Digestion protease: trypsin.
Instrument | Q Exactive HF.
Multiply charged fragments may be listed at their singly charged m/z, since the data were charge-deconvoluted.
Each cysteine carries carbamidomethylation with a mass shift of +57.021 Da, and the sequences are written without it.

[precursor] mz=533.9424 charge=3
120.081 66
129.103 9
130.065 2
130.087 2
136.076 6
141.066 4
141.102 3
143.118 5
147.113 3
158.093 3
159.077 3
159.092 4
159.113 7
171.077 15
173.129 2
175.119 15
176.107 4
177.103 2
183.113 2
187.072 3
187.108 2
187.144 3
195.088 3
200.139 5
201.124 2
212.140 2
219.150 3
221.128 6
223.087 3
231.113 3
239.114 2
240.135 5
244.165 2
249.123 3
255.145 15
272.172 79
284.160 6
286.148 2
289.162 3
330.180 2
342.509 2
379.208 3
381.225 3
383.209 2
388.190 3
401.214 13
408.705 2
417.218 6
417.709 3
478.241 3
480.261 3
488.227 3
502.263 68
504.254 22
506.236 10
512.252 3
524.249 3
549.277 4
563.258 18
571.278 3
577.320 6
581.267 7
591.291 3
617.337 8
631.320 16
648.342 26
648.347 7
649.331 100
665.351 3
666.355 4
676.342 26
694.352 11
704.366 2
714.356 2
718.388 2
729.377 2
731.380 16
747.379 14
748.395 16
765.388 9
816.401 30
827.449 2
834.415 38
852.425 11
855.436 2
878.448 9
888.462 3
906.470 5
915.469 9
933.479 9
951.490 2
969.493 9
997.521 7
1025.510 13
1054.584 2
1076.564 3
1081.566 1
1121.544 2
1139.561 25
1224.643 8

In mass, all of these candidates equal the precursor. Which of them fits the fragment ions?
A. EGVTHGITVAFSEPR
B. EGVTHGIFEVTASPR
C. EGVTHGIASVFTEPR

EGVTHGIASVFTEPR, option C. The matched b and y ions number 9 for A, 8 for B and 15 for C.

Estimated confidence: 99%
Fragment assignments:
- immonium F, 120.081
- y(1)-NH3, 158.093
- a(2), 159.077
- int SV-CO, 159.113
- int VT-CO, 173.129
- y(1), 175.119
- int VT-H2O, 183.113
- b(2), 187.072
- int SV, 187.108
- int HG, 195.088
- int VT, 201.124
- int FT-CO, 221.128
- int FT-H2O, 231.113
- int TH, 239.114
- int FT, 249.123
- y(2)-NH3, 255.145
- y(2), 272.172
- int HGIA, 379.208
- y(3), 401.214
- b(9)-H2O^2+, 417.709
- y(4), 502.263
- b(5)-H2O, 506.236
- b(5), 524.249
- b(6)-H2O, 563.258
- b(6), 581.267
- y(5)-H2O, 631.320
- y(5), 649.331
- a(7), 666.355
- b(7)-H2O, 676.342
- b(7), 694.352
- y(6)-NH3, 731.380
- b(8)-H2O, 747.379
- y(6), 748.395
- b(8), 765.388
- b(9)-H2O, 834.415
- b(9), 852.425
- y(8)-H2O, 888.462
- y(8), 906.470
- b(10)-H2O, 933.479
- b(10), 951.490
- y(10), 1076.564